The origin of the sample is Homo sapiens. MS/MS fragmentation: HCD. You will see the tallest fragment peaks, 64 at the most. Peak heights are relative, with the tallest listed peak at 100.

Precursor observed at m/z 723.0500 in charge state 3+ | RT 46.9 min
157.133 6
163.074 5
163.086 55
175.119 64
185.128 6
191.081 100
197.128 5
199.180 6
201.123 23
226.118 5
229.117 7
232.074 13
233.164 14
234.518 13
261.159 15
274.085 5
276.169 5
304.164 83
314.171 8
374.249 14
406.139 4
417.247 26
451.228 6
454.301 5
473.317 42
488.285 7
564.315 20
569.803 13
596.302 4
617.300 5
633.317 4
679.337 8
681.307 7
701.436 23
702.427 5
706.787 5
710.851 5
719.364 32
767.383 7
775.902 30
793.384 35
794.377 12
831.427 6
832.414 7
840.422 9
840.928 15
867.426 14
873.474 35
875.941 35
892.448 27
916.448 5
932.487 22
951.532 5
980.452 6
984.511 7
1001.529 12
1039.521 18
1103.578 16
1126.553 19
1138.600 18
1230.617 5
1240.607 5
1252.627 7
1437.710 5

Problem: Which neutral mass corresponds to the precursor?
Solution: Using (m/z − 1.00728) × 3, the mass is 2166.128 Da.

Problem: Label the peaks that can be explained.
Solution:
  191.081 b1
  304.164 b2
  175.119 y1
  163.086 a1
  473.317 y4
  875.941 y16 2+
  873.474 y8
  719.364 y13 2+
  775.902 y14 2+
  417.247 b3
  701.436 y6
  201.123 internal-DL-CO
  932.487 y17 2+
  1138.600 y10
  840.928 y15 2+ isotope
  867.426 y16-NH3 2+
  374.249 y3
  569.803 y10 2+
  1001.529 y9
  840.422 y15 2+
  314.171 internal-IAE
  229.117 internal-DL
  767.383 y14-NH3 2+
  1252.627 y11
  984.511 y9-NH3
  488.285 b4
  185.128 internal-IA
  157.133 internal-IA-CO
  831.427 y15-H2O 2+
  1437.710 y13
  276.169 a2
  710.851 y13-NH3 2+

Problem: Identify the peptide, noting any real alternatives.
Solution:
1. (carb)-FIIAEIGQNHQGDLDVAKR | 99%

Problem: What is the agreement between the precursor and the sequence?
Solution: The expected m/z is 723.0467, making the error +4.6 ppm.

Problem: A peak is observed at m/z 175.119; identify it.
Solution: mz=175.119; ion=y1; description=the last residue (R), charge 1+

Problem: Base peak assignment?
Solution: m/z 191.081 is labelled b1, which refers to the first residue (F), charge 1+.